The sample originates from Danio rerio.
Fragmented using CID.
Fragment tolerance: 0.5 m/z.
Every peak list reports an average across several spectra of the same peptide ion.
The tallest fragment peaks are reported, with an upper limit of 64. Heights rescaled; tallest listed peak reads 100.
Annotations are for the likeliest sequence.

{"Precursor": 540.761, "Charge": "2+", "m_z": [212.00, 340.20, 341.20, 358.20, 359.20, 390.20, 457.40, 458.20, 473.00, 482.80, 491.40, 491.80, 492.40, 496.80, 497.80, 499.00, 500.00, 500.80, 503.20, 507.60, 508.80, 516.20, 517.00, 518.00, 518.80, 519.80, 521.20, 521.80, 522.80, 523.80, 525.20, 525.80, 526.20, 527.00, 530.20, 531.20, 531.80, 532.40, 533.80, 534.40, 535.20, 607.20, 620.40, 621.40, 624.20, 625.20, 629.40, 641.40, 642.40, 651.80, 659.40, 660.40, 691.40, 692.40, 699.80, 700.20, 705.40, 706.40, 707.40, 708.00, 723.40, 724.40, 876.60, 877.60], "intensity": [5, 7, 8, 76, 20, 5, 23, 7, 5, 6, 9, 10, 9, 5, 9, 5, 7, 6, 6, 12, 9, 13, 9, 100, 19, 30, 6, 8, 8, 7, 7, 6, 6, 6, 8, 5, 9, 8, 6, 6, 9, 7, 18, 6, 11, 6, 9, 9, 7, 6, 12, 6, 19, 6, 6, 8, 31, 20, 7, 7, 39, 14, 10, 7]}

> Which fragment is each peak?
358.20 = y3; 457.40 = y4; 620.40 = y5; 691.40 = y6; 876.60 = y8; 390.20 = b4; 624.20 = b6; 723.40 = b7; 340.20 = y3-H2O; 341.20 = y3-NH3; 607.20 = b6-NH3; 705.40 = b7-H2O; 531.80 = precursor-H2O²⁺; 359.20 = y3 isotope; 458.20 = y4 isotope; 621.40 = y5 isotope; 625.20 = b6 isotope; 692.40 = y6 isotope; 724.40 = b7 isotope; 877.60 = y8 isotope

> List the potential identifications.
GM(+15.99)GQAYVPNK
How sure: high
Lower-ranked matches: nothing close

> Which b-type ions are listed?
b4, b6 and b7.